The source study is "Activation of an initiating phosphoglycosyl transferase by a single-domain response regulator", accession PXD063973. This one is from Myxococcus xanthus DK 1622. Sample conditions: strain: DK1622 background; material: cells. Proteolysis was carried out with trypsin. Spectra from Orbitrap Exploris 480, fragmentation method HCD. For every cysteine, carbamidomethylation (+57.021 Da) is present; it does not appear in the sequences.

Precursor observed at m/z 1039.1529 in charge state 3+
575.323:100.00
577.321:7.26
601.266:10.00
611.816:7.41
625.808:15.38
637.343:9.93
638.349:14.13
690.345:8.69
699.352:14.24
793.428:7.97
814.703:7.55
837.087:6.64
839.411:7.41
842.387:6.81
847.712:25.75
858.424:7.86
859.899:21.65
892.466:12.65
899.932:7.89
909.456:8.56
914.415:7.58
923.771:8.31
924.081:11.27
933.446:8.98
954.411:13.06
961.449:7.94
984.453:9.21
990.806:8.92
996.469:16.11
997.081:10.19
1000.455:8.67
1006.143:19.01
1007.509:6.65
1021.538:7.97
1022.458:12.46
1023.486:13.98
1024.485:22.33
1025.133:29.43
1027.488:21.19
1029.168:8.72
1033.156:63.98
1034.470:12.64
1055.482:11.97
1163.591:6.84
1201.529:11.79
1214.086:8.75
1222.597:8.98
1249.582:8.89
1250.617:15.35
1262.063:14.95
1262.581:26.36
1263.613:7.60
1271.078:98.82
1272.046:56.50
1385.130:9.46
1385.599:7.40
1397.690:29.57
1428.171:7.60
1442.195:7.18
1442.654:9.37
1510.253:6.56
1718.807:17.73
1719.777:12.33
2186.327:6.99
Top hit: VPGGPNVRDDSGVFPGYTVPNVYDPMISK plus a calcium ion in place of two protons (+37.947 Da), site not determined
Chance of being right: 40%
Competing matches: n/a
What each peak is: 575.32 (y5), 1271.08 (b24^2), 1033.16 (parent-H2O^3), 1397.69 (b14), 1262.58 (b24-NH3^2), 859.90 (y15^2), 1006.14 (y28^3), 1718.81 (y15), 625.81 (b13^2), 1250.62 (b13), 1262.06 (b24-H2O^2), 699.35 (b14^2), 892.47 (b9), 1201.53 (y10), 601.27 (y10^2), 1385.13 (b26^2), 933.45 (y16^2), 690.35 (b14-H2O^2), 899.93 (b18-NH3^2), 1007.51 (b10)